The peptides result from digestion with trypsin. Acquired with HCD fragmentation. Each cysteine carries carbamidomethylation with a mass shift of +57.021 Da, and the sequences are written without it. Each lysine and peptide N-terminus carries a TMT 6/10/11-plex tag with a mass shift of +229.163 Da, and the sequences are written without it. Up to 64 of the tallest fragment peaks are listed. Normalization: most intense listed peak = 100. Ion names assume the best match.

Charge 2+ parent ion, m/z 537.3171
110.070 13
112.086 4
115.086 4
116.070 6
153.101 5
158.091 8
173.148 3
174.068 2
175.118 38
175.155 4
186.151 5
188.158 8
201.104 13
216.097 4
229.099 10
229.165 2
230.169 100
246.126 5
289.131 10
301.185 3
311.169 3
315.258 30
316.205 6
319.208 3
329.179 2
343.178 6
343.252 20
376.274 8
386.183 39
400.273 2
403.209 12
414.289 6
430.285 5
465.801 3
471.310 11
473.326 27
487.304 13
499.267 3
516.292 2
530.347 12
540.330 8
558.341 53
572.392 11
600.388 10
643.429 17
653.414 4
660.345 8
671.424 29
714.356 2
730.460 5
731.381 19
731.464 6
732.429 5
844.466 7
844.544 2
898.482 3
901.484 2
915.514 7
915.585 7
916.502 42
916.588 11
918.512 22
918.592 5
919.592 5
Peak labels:
230.169 whole tag
558.341 b_4
386.183 y_3-17
175.118 y_1
315.258 a_1
671.424 b_5
343.252 b_1
731.381 y_7
643.429 a_5
201.104 int(PM-28)
403.209 y_3
530.347 a_4
471.310 b_3
229.099 int(PM)
289.131 y_2-17
660.345 y_6
158.091 y_1-17
540.330 b_4-18
414.289 b_2
653.414 b_5-18
112.086 immonium R-17
216.097 int(AGS)
499.267 y_4-17
329.179 int(AGSL)
714.356 y_7-17
516.292 y_4
Assignment: IAGSLPMR
Reliability: 99%
Modified residues: only the fixed ones
Molecular formula: C44[13C]4H85N12[15N]O12S
Precursor error: -6.5 ppm
Share of listed intensity explained: 62%
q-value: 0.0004